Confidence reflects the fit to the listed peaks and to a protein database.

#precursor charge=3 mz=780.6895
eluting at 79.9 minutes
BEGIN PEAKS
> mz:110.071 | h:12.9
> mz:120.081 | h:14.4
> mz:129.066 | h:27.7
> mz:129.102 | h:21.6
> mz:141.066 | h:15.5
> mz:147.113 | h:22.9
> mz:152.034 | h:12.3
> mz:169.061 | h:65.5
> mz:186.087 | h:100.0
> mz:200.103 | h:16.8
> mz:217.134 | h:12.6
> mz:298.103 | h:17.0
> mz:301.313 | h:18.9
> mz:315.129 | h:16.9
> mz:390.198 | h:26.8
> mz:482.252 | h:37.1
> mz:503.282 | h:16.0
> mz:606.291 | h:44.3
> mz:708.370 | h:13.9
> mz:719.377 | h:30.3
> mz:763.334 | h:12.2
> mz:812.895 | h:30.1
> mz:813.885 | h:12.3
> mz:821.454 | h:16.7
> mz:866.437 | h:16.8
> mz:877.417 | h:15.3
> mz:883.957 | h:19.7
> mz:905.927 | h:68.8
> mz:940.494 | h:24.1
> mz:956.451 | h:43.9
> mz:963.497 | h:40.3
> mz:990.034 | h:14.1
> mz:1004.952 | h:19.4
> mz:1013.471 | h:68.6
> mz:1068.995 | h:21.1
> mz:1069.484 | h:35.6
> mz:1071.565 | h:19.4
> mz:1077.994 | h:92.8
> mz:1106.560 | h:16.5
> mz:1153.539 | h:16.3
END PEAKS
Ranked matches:
* GQENTGETRVDSCPFICLGGEK [confident, 99%]
Calculated monoisotopic mass: 2339.0522 Da; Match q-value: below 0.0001; Source protein: Microtubule-associated protein (Map4, E9PZ43); Position in protein: 433-454; Residues the ladder does not order: G1-Q2, T8-D11, S12-C13, G19-E21
Peak identities:
147.113,y1 +K
390.198,y4 +GGE
503.282,y5 +L
606.291,y6 +C
719.377,y7 +I
866.437,y8 +F
963.497,y9 +P
482.252,y9(2+)
1153.539,y11 +SC
812.895,y15(2+)
877.417,y16(2+) +E
905.927,y17(2+) +G
956.451,y18(2+) +T
1013.471,y19(2+) +N
1077.994,y20(2+) +E
186.087,b2 +GQ
315.129,b3 +E
129.102,y1-H2O
1004.952,y19-NH3(2+)
1068.995,y20-H2O(2+)
1069.484,y20-NH3(2+)
169.061,b2-NH3
298.103,b3-NH3
120.081,Imm-F

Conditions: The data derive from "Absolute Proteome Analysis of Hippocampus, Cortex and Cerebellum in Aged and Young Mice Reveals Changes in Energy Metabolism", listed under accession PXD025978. Sample species: Mus musculus. The proteins were cleaved with trypsin. For these measurements the instrument was Q Exactive HF and fragmentation was done by HCD.